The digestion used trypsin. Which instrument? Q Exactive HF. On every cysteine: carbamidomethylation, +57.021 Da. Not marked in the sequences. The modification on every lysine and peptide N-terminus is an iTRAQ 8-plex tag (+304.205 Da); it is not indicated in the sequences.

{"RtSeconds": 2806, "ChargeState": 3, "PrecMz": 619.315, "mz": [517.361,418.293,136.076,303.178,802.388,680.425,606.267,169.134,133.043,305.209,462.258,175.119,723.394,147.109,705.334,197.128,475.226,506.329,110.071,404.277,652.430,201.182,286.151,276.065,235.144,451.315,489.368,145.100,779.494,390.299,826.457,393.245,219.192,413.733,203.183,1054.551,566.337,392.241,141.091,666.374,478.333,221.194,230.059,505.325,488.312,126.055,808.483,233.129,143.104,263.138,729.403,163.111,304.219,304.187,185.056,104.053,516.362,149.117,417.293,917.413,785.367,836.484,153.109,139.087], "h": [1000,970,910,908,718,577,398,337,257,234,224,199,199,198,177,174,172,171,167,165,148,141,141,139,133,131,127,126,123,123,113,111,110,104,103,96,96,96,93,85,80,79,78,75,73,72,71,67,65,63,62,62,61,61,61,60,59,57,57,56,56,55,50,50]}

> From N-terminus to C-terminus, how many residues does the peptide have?
13 residues long.

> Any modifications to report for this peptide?
Modifications to report: none.

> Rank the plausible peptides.
LVYVCDPVMGDQR
Confidence: confident
Other possibilities: none in contention

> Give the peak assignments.
104.053 imm(M); 133.043 imm(C(cam)); 136.076 imm(Y); 169.134 PV-CO internal; 175.119 y1; 197.128 PV internal; 235.144 VY-CO internal; 263.138 VY internal; 276.065 CD internal; 286.151 y2-NH3; 303.178 y2; 390.299 a1; 418.293 b1; 475.226 y4; 489.368 a2; 517.361 b2; 606.267 y5; 652.430 a3; 680.425 b3; 705.334 y6; 779.494 b4; 785.367 y7-NH3; 802.388 y7; 917.413 y8; 1054.551 b6
Looks chimeric with: VFDGIPPPYDK/3 at m/z 619.35, with 451.315 y1; 666.374 b3; 723.394 b4; 729.403 y3; 826.457 y4; 836.484 b5